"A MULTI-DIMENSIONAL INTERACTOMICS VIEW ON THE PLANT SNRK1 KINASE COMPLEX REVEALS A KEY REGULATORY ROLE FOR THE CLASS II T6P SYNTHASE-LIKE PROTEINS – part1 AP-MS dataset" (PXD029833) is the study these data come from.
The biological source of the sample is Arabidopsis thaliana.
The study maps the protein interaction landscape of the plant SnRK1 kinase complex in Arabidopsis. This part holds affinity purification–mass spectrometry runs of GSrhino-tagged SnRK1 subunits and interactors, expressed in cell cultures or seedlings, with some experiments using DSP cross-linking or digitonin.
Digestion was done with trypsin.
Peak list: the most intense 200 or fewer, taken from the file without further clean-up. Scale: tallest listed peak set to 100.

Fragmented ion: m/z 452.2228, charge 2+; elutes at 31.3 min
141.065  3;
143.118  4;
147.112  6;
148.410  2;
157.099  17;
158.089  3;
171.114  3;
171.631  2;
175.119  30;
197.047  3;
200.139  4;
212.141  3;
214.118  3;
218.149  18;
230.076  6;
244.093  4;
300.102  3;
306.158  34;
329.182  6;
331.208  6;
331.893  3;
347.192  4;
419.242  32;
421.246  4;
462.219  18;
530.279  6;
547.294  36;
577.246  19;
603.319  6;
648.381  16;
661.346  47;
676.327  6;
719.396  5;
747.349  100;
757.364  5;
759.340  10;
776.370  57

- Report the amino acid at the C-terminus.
  It is lysine (K).

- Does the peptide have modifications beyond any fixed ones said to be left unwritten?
  None.

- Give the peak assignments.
  147.112 y1 | 157.099 b2 | 200.139 y2-H2O | 214.118 b3 | 218.149 y2 | 329.182 y3-H2O | 347.192 y3 | 462.219 y4 | 577.246 y5 | 747.349 y7

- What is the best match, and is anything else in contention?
  GVGLDDEAK
Certainty: secure, 99%